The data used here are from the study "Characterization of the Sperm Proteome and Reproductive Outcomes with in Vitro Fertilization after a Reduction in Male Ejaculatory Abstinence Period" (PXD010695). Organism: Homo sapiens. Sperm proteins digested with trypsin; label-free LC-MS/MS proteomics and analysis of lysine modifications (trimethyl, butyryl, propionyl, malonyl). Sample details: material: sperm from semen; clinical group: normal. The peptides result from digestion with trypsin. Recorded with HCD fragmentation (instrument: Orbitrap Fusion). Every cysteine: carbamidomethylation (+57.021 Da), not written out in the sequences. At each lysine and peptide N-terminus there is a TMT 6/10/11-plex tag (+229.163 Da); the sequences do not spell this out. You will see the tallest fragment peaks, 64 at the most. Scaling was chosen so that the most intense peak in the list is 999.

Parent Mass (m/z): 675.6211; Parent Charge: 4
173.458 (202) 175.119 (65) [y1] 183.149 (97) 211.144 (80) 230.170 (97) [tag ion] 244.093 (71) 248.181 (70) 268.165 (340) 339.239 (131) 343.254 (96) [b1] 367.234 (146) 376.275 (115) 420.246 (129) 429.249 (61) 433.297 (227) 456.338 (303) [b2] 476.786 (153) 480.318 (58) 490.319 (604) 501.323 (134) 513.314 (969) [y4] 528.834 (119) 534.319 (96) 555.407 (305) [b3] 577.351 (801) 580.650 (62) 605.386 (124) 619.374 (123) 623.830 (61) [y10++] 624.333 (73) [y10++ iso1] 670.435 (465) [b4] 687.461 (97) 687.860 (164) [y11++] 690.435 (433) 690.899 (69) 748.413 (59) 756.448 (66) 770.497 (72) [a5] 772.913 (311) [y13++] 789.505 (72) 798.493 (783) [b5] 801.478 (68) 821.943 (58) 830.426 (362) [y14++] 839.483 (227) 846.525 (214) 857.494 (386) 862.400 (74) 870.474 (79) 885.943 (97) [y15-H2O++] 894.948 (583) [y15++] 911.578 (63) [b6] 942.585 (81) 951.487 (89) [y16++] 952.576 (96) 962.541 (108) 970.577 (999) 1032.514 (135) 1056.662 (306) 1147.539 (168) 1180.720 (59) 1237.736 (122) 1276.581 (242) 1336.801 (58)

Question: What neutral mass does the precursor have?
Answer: 2698.455 Da, calculated as (m/z − 1.00728) × 4.

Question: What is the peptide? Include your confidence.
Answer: ILVDQIEDGIQTTYRPDPQLR (prob. 99%)
Apparently also in the isolation window: GLTPTGTLPLGVLSGGK [z=3] - 376.275 y1 | 433.297 y2 | 490.319 y3 | 501.323 b3 | 577.351 y4 | 690.435 y5 | 756.448 b6 | 789.505 y6 | 846.525 y7 | 857.494 b7 | 970.577 b8 | 1056.662 y9 | 1180.720 b10 | 1237.736 b11 | 1336.801 b12